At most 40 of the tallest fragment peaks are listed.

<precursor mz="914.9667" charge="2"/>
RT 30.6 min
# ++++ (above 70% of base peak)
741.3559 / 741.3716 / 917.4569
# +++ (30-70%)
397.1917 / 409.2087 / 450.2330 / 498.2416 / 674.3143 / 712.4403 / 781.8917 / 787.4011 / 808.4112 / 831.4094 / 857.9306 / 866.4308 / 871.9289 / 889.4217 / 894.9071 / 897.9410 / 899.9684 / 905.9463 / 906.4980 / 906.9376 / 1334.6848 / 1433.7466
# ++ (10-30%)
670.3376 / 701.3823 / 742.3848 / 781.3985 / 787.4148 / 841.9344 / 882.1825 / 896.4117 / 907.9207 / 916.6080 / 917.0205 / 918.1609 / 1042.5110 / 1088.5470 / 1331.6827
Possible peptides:
- APVETKN[Deamidated]GMLIQQGEGR: 70%
Measured neutral mass: 1827.919 Da
Marked peaks: 674.31 y6, 787.40 y7, 1088.55 y10, 1331.68 y12, 781.40 y14^2, 741.37 b7, 1042.51 b10, 905.95 parent-H2O^2, 670.34 PVETKN[Deamidated] internal

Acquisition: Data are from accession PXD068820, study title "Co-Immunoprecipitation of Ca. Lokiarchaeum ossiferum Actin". The biological source of the sample is Candidatus Lokiarchaeum ossiferum. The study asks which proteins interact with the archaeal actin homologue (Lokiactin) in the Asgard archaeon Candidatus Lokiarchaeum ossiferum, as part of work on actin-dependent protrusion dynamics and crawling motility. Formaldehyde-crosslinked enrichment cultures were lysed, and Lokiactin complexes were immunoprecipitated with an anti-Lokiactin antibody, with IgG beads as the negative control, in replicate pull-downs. Experimental condition: material: formaldehyde-crosslinked cell lysate; treatment: anti-Lokiactin antibody pull-down; extract: immunoprecipitation, on-bead digest. The sample was digested using trypsin. Instrument for these spectra: timsTOF HT.